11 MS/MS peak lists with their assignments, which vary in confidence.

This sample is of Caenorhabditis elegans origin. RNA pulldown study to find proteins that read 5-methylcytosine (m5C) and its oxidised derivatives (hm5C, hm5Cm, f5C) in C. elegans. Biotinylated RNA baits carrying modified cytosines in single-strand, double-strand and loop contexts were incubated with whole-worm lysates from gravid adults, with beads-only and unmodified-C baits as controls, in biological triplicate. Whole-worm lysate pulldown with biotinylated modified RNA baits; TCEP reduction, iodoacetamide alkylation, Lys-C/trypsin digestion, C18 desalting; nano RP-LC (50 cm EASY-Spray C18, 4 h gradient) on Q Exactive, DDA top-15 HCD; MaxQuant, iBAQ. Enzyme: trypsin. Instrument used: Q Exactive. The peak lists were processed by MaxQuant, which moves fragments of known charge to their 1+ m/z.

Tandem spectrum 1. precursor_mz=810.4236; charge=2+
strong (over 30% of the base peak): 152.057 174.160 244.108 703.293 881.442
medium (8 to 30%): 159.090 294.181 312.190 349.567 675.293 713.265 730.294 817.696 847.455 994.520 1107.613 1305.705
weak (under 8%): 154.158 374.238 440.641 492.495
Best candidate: GWAPTLLGYSAQ[+0.9840]GLGK 0.85
Modifications: deamidation on Q12; Elemental formula: C75H114N18O22; Backbone bonds with an ion: 6 of 15
Explained peaks: immonium W = 159.090 | b2 = 244.108 | internal PTL-H2O = 294.181 | internal PTL = 312.190 | y4 = 374.238 | y9 = 881.442 | y10 = 994.520 | y11 = 1107.613 | y13 = 1305.705

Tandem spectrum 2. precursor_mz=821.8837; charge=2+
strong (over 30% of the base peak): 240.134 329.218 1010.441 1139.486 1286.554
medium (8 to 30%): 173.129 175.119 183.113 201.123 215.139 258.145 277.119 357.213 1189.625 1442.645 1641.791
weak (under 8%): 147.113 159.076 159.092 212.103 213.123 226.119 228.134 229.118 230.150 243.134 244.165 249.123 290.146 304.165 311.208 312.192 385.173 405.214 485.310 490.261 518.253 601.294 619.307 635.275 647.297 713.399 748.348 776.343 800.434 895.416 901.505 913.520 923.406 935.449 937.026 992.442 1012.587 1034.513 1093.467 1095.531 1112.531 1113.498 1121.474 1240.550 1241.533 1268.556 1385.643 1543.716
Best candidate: VTGVFES[+27.9949]FEESIDR 0.85
Modifications: formylation on S7; Elemental formula: C72H107N17O27; Backbone bonds with an ion: 12 of 13
Explained peaks: internal TG = 159.076 | a2 = 173.129 | y1 = 175.119 | b2-H2O = 183.113 | b2 = 201.123 | internal ID = 229.118 | a3 = 230.150 | b3-H2O = 240.134 | internal FE-CO = 249.123 | b3 = 258.145 | internal FE = 277.119 | y2 = 290.146 | internal GVF = 304.165 | a4 = 329.218 | b4 = 357.213 | internal TGVF = 405.214 | y4 = 490.261 | y5-H2O = 601.294 | y5 = 619.307 | y10-NH3++ = 635.275 | b7 = 748.348 | b8 = 895.416 | y8-H2O = 992.442 | y8 = 1010.441 | y9-H2O = 1121.474 | y9 = 1139.486 | b11 = 1240.550 | y10-H2O = 1268.556 | y10 = 1286.554 | y12 = 1442.645

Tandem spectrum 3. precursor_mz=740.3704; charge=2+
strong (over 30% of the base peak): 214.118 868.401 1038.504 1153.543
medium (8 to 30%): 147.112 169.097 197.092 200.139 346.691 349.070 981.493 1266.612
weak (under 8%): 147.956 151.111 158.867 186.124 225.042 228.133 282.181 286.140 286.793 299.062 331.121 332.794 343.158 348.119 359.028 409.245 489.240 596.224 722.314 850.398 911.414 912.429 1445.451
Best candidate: VNIDGIESQDYVK 0.99
Modifications: none; Elemental formula: C64H102N16O24; Backbone bonds with an ion: 7 of 12
Explained peaks: y1 = 147.112 | a2 = 186.124 | b2-NH3 = 197.092 | internal NI-CO = 200.139 | b2 = 214.118 | internal NI = 228.133 | internal IDG = 286.140 | internal SQD = 331.121 | internal NID = 343.158 | y3 = 409.245 | y7-H2O = 850.398 | y7 = 868.401 | y8 = 981.493 | y9 = 1038.504 | y10 = 1153.543 | y11 = 1266.612

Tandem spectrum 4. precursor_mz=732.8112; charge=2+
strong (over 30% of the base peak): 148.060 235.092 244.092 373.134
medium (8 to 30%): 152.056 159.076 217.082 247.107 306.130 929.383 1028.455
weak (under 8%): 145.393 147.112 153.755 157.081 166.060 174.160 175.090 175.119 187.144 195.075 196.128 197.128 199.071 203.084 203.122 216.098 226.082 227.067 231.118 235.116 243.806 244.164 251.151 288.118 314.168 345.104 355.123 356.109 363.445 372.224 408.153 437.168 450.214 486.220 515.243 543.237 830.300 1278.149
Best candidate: NEEIGN[+0.9840]GDVVMASE 0.95
Modifications: deamidation on N6; Elemental formula: C58H93N15O27S; Backbone bonds with an ion: 9 of 13
Explained peaks: y1 = 148.060 | internal AS = 159.076 | internal MA-CO = 175.090 | internal MA = 203.084 | internal VM-CO = 203.122 | a2 = 216.098 | y2-H2O = 217.082 | b2-H2O = 226.082 | b2-NH3 = 227.067 | internal VM = 231.118 | y2 = 235.092 | b2 = 244.092 | y3-H2O = 288.118 | y3 = 306.130 | internal DVV = 314.168 | internal GN[+0.9840]GD = 345.104 | b3-H2O = 355.123 | b3-NH3 = 356.109 | b3 = 373.134 | y4 = 437.168 | b4 = 486.220 | a5 = 515.243 | b5 = 543.237 | b9 = 929.383 | b10 = 1028.455

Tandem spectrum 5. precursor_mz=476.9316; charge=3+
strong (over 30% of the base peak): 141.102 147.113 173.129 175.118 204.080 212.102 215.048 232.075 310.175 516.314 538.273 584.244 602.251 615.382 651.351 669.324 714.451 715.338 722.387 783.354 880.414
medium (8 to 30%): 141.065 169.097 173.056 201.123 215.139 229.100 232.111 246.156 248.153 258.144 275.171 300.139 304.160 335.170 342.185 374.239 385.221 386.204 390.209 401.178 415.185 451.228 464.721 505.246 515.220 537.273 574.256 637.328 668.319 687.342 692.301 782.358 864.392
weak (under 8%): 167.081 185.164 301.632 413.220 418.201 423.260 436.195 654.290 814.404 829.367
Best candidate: REN[+0.9840]NSLVVIQQK 0.90; else RENN[+0.9840]SLVVIQQK 0.05
The fragments leave the site open.
Modifications: deamidation on N3; Elemental formula: C60H105N19O21; Backbone bonds with an ion: 8 of 11
Explained peaks (first sequence): y1 = 147.113 | y2-NH3 = 258.144 | y2 = 275.171 | b5++ = 301.632 | y3-H2O = 385.221 | y3-NH3 = 386.204 | b3 = 401.178 | b4 = 515.220 | y4 = 516.314 | a5 = 574.256 | b5-H2O = 584.244 | b5 = 602.251 | y5 = 615.382 | a6 = 687.342 | y6 = 714.451 | b6 = 715.338 | b7 = 814.404

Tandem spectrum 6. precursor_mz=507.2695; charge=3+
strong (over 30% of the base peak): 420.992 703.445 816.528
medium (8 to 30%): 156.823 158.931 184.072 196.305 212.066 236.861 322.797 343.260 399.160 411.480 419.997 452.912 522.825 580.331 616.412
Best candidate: NNMDDIISSILRK with an M+1 precursor 0.90
Modifications: none; Elemental formula: C63H111N19O22S; Backbone bonds with an ion: 5 of 12
Explained peaks: b2-NH3 = 212.066 | y9++ = 522.825 | y10++ = 580.331 | y5 = 616.412 | y6 = 703.445 | y7 = 816.528

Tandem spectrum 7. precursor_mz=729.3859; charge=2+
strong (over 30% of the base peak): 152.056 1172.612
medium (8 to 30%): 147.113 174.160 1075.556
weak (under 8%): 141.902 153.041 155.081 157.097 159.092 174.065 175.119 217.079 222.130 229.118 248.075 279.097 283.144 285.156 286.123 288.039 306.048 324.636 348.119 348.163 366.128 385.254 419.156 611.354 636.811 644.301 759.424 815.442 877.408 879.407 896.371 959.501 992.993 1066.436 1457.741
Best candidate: unidentified

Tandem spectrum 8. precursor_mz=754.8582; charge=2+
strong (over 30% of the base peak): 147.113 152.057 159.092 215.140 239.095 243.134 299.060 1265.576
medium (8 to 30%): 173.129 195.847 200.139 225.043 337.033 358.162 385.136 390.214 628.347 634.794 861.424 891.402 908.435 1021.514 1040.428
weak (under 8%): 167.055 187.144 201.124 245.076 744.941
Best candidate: IEDELQNFEGWK with an M+1 precursor 0.99
Modifications: none; Elemental formula: C68H98N16O23; Backbone bonds with an ion: 6 of 11
Explained peaks: y1 = 147.113 | immonium W = 159.092 | a2 = 215.140 | b2 = 243.134 | internal ED = 245.076 | b3 = 358.162 | y3 = 390.214 | y7-NH3 = 891.402 | y7 = 908.435 | y8 = 1021.514 | y10 = 1265.576

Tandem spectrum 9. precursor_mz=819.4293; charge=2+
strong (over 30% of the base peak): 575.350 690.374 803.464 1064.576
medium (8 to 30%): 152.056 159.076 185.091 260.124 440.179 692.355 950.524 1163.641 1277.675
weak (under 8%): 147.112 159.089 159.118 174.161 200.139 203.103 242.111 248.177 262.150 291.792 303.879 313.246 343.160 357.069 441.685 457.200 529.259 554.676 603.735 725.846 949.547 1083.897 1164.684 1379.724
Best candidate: SATTNVNFLN[+0.9840]SIISR 0.99
Modifications: deamidation on N10; Elemental formula: C70H116N20O25; Backbone bonds with an ion: 10 of 14
Explained peaks: b2 = 159.076 | internal TT-H2O = 185.091 | internal TT = 203.103 | b3-H2O = 242.111 | b3 = 260.124 | y2 = 262.150 | b4-H2O = 343.160 | b5-H2O = 457.200 | y5 = 575.350 | y6 = 690.374 | y7 = 803.464 | y8 = 950.524 | y9 = 1064.576 | y10 = 1163.641 | y11 = 1277.675

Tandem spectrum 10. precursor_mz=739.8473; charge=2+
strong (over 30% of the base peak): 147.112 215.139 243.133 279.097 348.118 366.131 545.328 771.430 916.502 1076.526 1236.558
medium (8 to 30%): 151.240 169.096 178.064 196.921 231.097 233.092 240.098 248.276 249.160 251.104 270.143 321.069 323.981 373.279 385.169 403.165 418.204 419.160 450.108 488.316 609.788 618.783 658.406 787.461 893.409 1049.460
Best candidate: LEC[+57.0215]C[+57.0215]EELGDLIK 0.99
Modifications: carbamidomethylation on C3 and carbamidomethylation on C4; Elemental formula: C61H103N15O23S2; Backbone bonds with an ion: 8 of 11
Explained peaks: y1 = 147.112 | a2 = 215.139 | b2 = 243.133 | internal C[+57.0215]C[+57.0215] = 321.069 | y3 = 373.279 | b3 = 403.165 | internal EC[+57.0215]C[+57.0215] = 450.108 | y5 = 545.328 | y10-H2O++ = 609.788 | y10++ = 618.783 | y6 = 658.406 | y7 = 787.461 | y8 = 916.502 | y9 = 1076.526 | y10 = 1236.558

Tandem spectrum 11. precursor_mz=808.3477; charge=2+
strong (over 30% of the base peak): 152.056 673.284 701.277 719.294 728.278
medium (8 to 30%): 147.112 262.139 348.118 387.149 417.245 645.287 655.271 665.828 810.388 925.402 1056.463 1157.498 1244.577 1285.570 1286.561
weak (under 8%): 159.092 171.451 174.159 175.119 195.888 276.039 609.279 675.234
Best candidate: DDVGATMDFMDLER with an M+1 precursor 0.90
Modifications: none; Elemental formula: C66H103N17O26S2; Backbone bonds with an ion: 8 of 13
Explained peaks: y1 = 175.119 | b4 = 387.149 | y3 = 417.245 | y6 = 810.388 | y7 = 925.402 | y8 = 1056.463 | y9 = 1157.498 | y11 = 1285.570